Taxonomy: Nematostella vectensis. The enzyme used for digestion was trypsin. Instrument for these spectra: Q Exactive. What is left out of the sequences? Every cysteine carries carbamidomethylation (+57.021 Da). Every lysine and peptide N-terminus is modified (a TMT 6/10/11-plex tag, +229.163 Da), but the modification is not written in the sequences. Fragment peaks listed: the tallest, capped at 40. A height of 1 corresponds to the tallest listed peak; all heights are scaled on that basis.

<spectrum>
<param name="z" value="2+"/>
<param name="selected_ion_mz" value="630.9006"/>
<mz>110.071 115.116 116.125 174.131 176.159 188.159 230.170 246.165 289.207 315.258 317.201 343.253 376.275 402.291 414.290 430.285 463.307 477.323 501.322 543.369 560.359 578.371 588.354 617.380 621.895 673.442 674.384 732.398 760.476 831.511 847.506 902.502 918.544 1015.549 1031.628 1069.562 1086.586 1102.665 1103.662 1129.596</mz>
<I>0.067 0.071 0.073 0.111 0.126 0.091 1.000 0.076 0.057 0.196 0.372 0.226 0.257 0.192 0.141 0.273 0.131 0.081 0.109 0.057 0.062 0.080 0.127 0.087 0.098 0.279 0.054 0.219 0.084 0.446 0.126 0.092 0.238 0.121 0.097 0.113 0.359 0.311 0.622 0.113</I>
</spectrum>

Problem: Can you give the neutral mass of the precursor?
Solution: M = (m/z − 1.00728) × 2 = 1259.787 Da.

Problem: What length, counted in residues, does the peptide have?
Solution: 8 amino acid residues.

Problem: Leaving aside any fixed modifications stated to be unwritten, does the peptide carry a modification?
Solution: Modifications to report: none.

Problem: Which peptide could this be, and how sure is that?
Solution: IASSPLSK, 99%

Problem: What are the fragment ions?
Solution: whole tag = 230.170, a1 = 315.258, b1 = 343.253, y1 = 376.275, b2 = 414.290, y2 = 463.307, b3 = 501.322, a4 = 560.359, b4 = 588.354, parent-H2O²⁺ = 621.895, y4 = 673.442, y5 = 760.476, y6 = 847.506, y7 = 918.544

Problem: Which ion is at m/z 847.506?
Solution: The annotation at m/z 847.506 is y6, which stands for the last 6 residues (SSPLSK), charge 1+.